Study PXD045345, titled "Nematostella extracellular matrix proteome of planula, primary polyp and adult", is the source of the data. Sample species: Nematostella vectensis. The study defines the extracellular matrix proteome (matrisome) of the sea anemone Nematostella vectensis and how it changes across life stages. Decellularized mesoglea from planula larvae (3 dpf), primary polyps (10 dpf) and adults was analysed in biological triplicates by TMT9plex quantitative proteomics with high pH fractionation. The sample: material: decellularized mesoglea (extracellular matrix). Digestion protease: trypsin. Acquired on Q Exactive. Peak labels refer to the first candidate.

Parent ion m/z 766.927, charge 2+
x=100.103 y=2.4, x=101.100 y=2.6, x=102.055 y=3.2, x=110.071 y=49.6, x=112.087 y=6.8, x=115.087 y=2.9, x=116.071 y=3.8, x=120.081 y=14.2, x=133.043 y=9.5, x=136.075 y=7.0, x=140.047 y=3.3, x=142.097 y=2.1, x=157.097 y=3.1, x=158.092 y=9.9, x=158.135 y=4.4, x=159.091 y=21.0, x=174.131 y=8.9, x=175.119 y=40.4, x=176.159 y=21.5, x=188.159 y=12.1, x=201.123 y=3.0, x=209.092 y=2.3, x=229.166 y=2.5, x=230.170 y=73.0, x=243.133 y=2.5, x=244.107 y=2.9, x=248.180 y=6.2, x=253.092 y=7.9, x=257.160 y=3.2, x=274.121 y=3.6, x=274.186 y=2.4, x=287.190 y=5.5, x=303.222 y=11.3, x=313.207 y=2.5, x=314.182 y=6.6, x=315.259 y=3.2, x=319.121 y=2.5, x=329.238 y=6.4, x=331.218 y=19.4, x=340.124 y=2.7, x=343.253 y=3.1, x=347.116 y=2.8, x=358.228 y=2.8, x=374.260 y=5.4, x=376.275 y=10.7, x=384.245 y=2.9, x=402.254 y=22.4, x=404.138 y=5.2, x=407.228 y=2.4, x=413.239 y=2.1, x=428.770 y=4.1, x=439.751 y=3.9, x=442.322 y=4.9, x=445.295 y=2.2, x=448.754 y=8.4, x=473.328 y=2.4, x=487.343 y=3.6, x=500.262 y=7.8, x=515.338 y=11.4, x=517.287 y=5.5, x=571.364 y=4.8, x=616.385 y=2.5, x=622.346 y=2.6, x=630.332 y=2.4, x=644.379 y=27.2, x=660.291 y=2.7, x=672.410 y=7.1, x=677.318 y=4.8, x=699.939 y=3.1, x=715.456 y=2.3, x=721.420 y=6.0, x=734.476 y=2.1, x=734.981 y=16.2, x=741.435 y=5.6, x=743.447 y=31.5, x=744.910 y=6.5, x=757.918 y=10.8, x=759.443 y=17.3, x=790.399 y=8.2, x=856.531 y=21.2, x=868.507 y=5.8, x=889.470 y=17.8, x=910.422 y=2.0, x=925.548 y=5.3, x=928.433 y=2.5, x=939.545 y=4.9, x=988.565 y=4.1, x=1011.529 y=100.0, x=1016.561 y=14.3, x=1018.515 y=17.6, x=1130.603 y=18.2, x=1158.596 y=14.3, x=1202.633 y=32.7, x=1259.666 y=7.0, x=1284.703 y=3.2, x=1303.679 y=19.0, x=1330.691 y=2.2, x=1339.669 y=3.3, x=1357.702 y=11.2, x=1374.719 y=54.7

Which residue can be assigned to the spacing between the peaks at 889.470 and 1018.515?
It works out to 129.045, which fits glutamate (E) (residue mass 129.043).

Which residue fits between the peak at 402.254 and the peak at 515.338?
The interval measures 113.084 and matches leucine or isoleucine (L/I), residue mass 113.084.

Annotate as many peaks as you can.
175.119 (y1+), 274.186 (y2+), 517.287 (y4+), 677.318 (y5+), 790.399 (y6+), 889.470 (y7+), 1018.515 (y8+), 331.218 (b1+), 402.254 (b2+), 515.338 (b3+), 644.379 (b4+), 743.447 (b5+), 856.531 (b6+), 1016.561 (b7+), 1202.633 (b8+), 1259.666 (b9+), 158.092 (y1-NH3+), 257.160 (y2-NH3+), 314.182 (y3-NH3+), 500.262 (y4-NH3+), 660.291 (y5-NH3+), 384.245 (b2-H2O+), 303.222 (a1+), 374.260 (a2+), 487.343 (a3+), 616.385 (a4+), 715.456 (a5+), 988.565 (a7+), 757.918 (precursor-H2O++), 404.138 (internal C[Carbamidomethyl]WG), 413.239 (internal AIEV), 102.055 (immonium E), 112.087 (immonium R-NH3), 133.043 (immonium C(cam)), 159.091 (immonium W), 230.170 (intact tag)

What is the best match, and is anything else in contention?
[TMT6plex]-TAIEVLC[Carbamidomethyl]WGVR [very strong]

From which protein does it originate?
C2 domain-containing protein (NEMVEDRAFT_v1g50268, A7SHC0), residues 1089 to 1099 (other genes whose proteins hold it: 1).

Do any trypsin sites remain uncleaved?
None present.

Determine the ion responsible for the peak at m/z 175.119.
That peak, m/z 175.119, is y1+: the last residue (R), charge 1+.